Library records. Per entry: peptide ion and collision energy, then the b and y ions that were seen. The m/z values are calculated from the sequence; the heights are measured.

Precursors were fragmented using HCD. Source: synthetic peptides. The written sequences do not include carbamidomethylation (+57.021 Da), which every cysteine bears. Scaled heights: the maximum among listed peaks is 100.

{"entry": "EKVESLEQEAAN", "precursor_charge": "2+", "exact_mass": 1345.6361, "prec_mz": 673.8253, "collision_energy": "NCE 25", "moz": [133.061, 204.098, 258.145, 275.135, 357.213, 404.178, 472.240, 486.256, 532.236, 536.761, 572.280, 573.288, 607.799, 661.279, 686.372, 774.363, 815.415, 861.395, 943.473, 990.437, 1072.516, 1089.506, 1143.553, 1214.590], "abundance": [100, 65, 6, 17, 10, 11, 5, 18, 14, 28, 33, 4, 13, 10, 12, 2, 11, 4, 8, 2, 14, 2, 24, 25], "ion": ["y1", "y2", "b2", "y3", "b3", "y4", "b8(2+)", "b4", "y5", "b9(2+)", "b10(2+)", "b5", "b11(2+)", "y6", "b6", "y7", "b7", "y8", "b8", "y9", "b9", "y10", "b10", "b11"]}

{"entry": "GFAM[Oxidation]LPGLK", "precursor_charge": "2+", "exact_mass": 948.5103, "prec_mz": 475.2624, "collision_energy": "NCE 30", "moz": [147.113, 205.097, 260.197, 276.134, 317.218, 337.699, 373.217, 414.271, 423.170, 446.752, 527.355, 536.254, 674.391, 745.428], "abundance": [12, 51, 3, 20, 6, 6, 27, 88, 6, 9, 47, 2, 42, 100], "ion": ["y1", "b2", "y2", "b3", "y3", "y6(2+)", "y7(2+)", "y4", "b4", "y8(2+)", "y5", "b5", "y6", "y7"]}

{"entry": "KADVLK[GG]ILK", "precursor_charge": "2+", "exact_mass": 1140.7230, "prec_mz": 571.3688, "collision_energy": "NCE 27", "moz": [147.113, 200.139, 260.197, 315.166, 373.281, 385.232, 414.235, 441.774, 498.316, 507.321, 527.319, 615.419, 728.503, 769.457, 827.571, 882.541, 942.598, 995.625, 1013.635], "abundance": [38, 13, 27, 17, 14, 2, 12, 7, 6, 2, 16, 22, 34, 17, 29, 35, 75, 44, 100], "ion": ["y1", "b2", "y2", "b3", "y3", "b6(2+)", "b4", "b7(2+)", "b8(2+)", "y8(2+)", "b5", "y4", "y5", "b6", "y6", "b7", "y7", "b8", "y8"]}

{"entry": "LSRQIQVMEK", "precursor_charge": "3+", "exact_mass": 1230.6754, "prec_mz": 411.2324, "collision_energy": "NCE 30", "moz": [147.113, 201.123, 243.145, 276.155, 299.687, 357.224, 363.716, 407.196, 438.236, 485.283, 506.264, 516.287, 559.803, 598.367, 634.323, 726.426, 825.494], "abundance": [53, 3, 7, 29, 4, 12, 2, 36, 7, 40, 37, 10, 100, 26, 13, 12, 2], "ion": ["y1", "b2", "b4(2+)", "y2", "b5(2+)", "b3", "b6(2+)", "y3", "y7(2+)", "b4", "y4", "y8(2+)", "y9(2+)", "b5", "y5", "b6", "b7"]}

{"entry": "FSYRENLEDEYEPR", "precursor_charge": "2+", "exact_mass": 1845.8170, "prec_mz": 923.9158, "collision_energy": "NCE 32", "moz": [175.119, 235.108, 272.172, 401.214, 554.272, 564.278, 577.759, 642.281, 683.315, 693.320, 725.334, 797.358, 806.866, 808.347, 910.442, 937.390, 1039.484, 1050.474, 1154.511, 1164.517, 1283.554, 1293.559, 1446.617, 1575.660, 1672.713], "abundance": [9, 3, 100, 3, 6, 17, 2, 2, 3, 40, 2, 2, 3, 10, 3, 8, 9, 6, 44, 10, 14, 11, 5, 42, 2], "ion": ["y1", "b2", "y2", "y3", "b4", "y4", "b9(2+)", "b10(2+)", "b5", "y5", "y11(2+)", "b6", "y12(2+)", "y6", "b7", "y7", "b8", "y8", "b9", "y9", "b10", "y10", "b11", "b12", "b13"]}

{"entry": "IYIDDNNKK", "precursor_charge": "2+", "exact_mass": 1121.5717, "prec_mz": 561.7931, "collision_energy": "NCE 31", "moz": [147.113, 277.155, 389.251, 423.719, 503.294, 505.251, 618.321, 733.348, 734.336, 846.432, 1009.495], "abundance": [5, 43, 7, 2, 12, 4, 17, 59, 14, 100, 37], "ion": ["y1", "b2", "y3", "y7(2+)", "y4", "y8(2+)", "y5", "y6", "b6", "y7", "y8"]}

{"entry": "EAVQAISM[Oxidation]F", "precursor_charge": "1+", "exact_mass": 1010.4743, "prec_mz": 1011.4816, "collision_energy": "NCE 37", "moz": [166.086, 201.087, 300.155, 313.122, 428.214, 499.251, 612.335], "abundance": [2, 100, 35, 29, 31, 42, 2], "ion": ["y1", "b2", "b3", "y2", "b4", "b5", "b6"]}

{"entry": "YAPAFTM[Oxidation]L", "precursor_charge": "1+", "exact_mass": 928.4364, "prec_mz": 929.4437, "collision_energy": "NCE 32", "moz": [235.108, 279.137, 332.160, 380.185, 403.198, 527.253, 550.266, 598.291, 651.314, 695.343, 766.380], "abundance": [10, 46, 17, 51, 15, 18, 8, 4, 7, 100, 5], "ion": ["b2", "y2", "b3", "y3", "b4", "y4", "b5", "y5", "b6", "y6", "y7"]}

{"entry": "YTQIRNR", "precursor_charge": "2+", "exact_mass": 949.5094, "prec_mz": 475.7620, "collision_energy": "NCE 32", "moz": [175.119, 265.118, 289.162, 343.706, 393.177, 394.230, 558.347, 662.362, 686.406, 776.405], "abundance": [100, 38, 35, 26, 13, 74, 19, 26, 19, 40], "ion": ["y1", "b2", "y2", "y5(2+)", "b3", "y6(2+)", "y4", "b5", "y5", "b6"]}

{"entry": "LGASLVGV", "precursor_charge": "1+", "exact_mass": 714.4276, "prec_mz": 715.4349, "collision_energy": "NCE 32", "moz": [118.086, 171.113, 175.108, 242.150, 274.176, 329.182, 387.260, 442.266, 474.292, 541.334, 598.356], "abundance": [2, 17, 7, 23, 16, 100, 7, 78, 2, 45, 9], "ion": ["y1", "b2", "y2", "b3", "y3", "b4", "y4", "b5", "y5", "b6", "b7"]}

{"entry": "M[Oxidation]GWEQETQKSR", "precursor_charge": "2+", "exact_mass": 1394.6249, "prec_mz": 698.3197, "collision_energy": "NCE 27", "moz": [175.119, 205.064, 262.151, 390.246, 391.143, 503.252, 518.305, 520.186, 596.291, 619.352, 624.802, 648.245, 748.395, 777.287, 876.453, 878.335, 1005.496, 1134.488, 1191.575, 1221.521, 1248.597], "abundance": [17, 18, 46, 18, 78, 6, 18, 31, 58, 47, 24, 8, 45, 10, 79, 6, 100, 10, 16, 6, 15], "ion": ["y1", "b2", "y2", "y3", "b3", "y8(2+)", "y4", "b4", "y9(2+)", "y5", "y10(2+)", "b5", "y6", "b6", "y7", "b7", "y8", "b9", "y9", "b10", "y10"]}

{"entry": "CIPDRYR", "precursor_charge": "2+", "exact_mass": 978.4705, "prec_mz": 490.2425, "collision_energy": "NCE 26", "moz": [175.119, 274.122, 338.182, 353.685, 410.227, 486.202, 494.283, 609.310, 642.303, 706.363, 805.366], "abundance": [37, 69, 11, 100, 8, 13, 57, 5, 12, 88, 21], "ion": ["y1", "b2", "y2", "y5(2+)", "y6(2+)", "b4", "y3", "y4", "b5", "y5", "b6"]}

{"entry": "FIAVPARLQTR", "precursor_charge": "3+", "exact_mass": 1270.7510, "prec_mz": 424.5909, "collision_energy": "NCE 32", "moz": [175.119, 261.160, 332.197, 404.225, 421.254, 470.788, 506.307, 517.309, 562.849, 841.500], "abundance": [4, 6, 2, 2, 26, 9, 100, 2, 14, 2], "ion": ["y1", "b2", "b3", "y3", "y7(2+)", "y8(2+)", "y9(2+)", "y4", "y10(2+)", "y7"]}

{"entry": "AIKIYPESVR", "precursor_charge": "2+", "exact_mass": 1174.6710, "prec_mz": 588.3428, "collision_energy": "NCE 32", "moz": [175.119, 185.128, 294.161, 313.223, 361.219, 375.693, 426.307, 490.262, 496.282, 552.824, 587.315, 589.371, 750.378, 863.462, 991.557], "abundance": [6, 6, 1, 8, 7, 2, 25, 2, 37, 2, 61, 5, 100, 75, 27], "ion": ["y1", "b2", "y5(2+)", "b3", "y3", "y6(2+)", "b4", "y4", "y8(2+)", "y9(2+)", "y5", "b5", "y6", "y7", "y8"]}